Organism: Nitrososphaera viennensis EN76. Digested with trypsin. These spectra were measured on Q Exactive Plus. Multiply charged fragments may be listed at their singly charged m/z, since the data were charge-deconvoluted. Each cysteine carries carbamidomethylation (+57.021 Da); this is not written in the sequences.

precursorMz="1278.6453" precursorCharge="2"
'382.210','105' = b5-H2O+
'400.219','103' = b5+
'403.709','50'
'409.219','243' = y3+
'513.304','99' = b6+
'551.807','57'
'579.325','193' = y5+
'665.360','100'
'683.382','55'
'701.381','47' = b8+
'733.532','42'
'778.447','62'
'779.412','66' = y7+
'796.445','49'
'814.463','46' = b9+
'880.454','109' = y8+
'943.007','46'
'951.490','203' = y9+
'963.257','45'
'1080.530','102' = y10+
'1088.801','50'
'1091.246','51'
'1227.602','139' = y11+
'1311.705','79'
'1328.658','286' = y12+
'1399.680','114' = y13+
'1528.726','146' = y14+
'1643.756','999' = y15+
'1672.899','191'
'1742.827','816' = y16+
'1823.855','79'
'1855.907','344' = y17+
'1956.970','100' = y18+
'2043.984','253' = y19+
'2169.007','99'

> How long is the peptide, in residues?
25 residues in total.

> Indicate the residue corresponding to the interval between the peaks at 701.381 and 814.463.
A residue mass of 113.084, that of leucine or isoleucine (L/I), matches the observed gap of 113.082.

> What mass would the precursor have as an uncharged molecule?
2555.276 Da, calculated as (m/z − 1.00728) × 2.

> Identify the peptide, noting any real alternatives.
{"AVASAISTLVDEATFEATAEGISFR": "99%"}

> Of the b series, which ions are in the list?
b5, b6, b8 and b9.

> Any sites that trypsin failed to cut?
No.

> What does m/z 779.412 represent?
m/z 779.412, ion y7+, the last 7 residues (AEGISFR), charge 1+.

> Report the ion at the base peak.
Ion: y15+. m/z: 1643.756. Corresponds to the last 15 residues (DEATFEATAEGISFR), charge 1+.